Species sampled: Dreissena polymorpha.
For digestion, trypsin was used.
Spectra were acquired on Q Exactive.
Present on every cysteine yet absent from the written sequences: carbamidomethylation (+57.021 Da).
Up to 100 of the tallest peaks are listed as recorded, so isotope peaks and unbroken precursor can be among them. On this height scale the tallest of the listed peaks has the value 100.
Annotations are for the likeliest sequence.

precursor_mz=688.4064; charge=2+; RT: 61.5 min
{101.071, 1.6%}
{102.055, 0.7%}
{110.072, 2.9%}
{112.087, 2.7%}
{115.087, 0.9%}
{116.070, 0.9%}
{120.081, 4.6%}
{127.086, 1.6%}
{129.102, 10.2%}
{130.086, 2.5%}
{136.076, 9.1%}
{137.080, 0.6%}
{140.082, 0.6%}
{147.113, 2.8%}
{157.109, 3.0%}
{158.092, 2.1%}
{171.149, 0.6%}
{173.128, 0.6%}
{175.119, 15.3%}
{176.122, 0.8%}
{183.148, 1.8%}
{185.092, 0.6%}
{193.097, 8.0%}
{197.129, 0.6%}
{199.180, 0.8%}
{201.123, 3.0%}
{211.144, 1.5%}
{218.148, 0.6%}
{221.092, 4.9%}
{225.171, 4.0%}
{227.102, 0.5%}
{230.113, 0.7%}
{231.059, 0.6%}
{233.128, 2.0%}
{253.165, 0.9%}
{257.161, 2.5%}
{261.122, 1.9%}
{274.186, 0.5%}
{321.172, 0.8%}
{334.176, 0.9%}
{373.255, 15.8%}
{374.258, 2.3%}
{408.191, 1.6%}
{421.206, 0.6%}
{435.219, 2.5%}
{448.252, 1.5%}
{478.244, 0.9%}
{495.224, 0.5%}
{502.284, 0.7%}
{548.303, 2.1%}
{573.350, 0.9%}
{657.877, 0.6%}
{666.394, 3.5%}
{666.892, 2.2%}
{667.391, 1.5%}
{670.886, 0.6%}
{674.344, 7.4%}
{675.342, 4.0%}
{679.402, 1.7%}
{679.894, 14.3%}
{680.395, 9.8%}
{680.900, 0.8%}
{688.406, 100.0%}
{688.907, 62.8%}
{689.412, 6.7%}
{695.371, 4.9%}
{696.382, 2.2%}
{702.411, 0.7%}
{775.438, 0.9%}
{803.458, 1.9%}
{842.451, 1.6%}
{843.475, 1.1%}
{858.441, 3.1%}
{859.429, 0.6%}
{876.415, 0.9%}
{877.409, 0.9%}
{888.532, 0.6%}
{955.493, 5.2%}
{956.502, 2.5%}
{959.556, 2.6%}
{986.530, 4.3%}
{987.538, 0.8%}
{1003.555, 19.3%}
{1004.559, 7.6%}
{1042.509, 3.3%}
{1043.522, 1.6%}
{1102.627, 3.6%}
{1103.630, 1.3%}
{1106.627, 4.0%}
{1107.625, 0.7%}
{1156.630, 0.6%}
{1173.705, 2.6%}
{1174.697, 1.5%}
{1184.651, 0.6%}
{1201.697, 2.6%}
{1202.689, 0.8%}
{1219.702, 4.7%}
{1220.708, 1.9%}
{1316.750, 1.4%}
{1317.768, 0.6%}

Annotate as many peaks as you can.
* 175.119 = y1
* 274.186 = y2
* 373.255 = y3
* 702.411 = y6
* 803.458 = y7
* 959.556 = y9
* 1106.627 = y10
* 1219.702 = y11
* 573.350 = b5
* 775.438 = b7
* 888.532 = b8
* 1003.555 = b9
* 502.284 = b9^2
* 1102.627 = b10
* 1201.697 = b11
* 157.109 = y1-18
* 158.092 = y1-17
* 257.161 = y2-17
* 253.165 = b2-17
* 986.530 = b9-17
* 1184.651 = b11-17
* 1173.705 = a11
* 679.402 = precursor-18^2
* 679.894 = precursor-17^2
* 688.406 = precursor^2
* 173.128 = VT-28 internal
* 201.123 = VT internal
* 112.087 = R-17 immonium
* 120.081 = F immonium
* 176.122 = y1+i
* 374.258 = y3+i
* 680.395 = precursor-17^2+i
* 680.900 = precursor-17^2+2i
* 688.907 = precursor^2+i
* 689.412 = precursor^2+2i
* 987.538 = b9-17+i
* 1004.559 = b9+i
* 1103.630 = b10+i
* 1107.625 = y10+i
* 1220.708 = y11+i

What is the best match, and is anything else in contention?
  RLFGVTTLDVVR (confidence 99%)
Looks chimeric with: GYISPYFINSSK [z=2] - y1 147.113, b2 221.092, b3 334.176, b4 421.206, y4 435.219, y5 548.303, y6 695.371, y8 955.493